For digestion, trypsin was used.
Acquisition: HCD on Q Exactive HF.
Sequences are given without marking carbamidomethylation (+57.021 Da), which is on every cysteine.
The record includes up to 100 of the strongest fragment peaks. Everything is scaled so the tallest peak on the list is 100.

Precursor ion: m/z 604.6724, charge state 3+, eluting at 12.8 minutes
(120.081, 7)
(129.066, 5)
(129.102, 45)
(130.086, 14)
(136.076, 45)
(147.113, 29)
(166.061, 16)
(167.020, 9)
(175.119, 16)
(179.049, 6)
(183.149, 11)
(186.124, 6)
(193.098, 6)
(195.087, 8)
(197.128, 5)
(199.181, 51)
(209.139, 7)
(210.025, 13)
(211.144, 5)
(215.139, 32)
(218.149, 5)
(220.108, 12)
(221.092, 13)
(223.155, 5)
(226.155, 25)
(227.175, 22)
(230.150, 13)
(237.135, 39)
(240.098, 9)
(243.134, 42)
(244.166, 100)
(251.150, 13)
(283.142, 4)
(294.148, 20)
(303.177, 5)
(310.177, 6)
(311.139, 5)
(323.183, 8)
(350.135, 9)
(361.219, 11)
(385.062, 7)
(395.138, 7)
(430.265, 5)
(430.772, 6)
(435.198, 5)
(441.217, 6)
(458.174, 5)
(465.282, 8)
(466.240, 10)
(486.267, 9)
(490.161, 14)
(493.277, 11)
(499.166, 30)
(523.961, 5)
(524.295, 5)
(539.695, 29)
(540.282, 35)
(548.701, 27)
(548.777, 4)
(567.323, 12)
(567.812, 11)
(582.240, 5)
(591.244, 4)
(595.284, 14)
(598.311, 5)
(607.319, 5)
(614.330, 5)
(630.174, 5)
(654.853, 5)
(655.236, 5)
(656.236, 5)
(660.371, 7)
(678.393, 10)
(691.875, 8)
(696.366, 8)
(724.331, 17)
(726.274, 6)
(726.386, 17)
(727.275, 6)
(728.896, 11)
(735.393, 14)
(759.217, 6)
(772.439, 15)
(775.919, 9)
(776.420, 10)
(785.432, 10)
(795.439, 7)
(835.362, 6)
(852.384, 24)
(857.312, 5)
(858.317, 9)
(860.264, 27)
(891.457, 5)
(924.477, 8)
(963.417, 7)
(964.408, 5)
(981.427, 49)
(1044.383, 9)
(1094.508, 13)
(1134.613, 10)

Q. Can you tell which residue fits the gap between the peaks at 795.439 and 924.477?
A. Gap 129.038: glutamate (E), residue mass 129.043.

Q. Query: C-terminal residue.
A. The residue is lysine (K).

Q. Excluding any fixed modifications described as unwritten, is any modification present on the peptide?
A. No modification to report.

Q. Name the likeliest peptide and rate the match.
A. IELHGKPIEVEHSVPK [99%]

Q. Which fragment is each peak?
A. 129.102 y1-18 | 130.086 y1-17 | 147.113 y1 | 215.139 a2 | 226.155 y2-18 | 243.134 b2 | 244.166 y2 | 323.183 int. HGK | 430.265 y4 | 465.282 a4 | 486.267 y13^3 | 493.277 b4 | 523.961 y14^3 | 524.295 y14^3 isotope | 567.323 y5 | 567.812 y10^2 | 660.371 y12^2 | 678.393 b6 | 691.875 b12^2 | 696.366 y6 | 726.386 b13-18^2 | 728.896 y13^2 | 735.393 b13^2 | 775.919 b14-18^2 | 776.420 b14-17^2 | 785.432 y14^2 | 795.439 y7 | 924.477 y8 | 1134.613 y10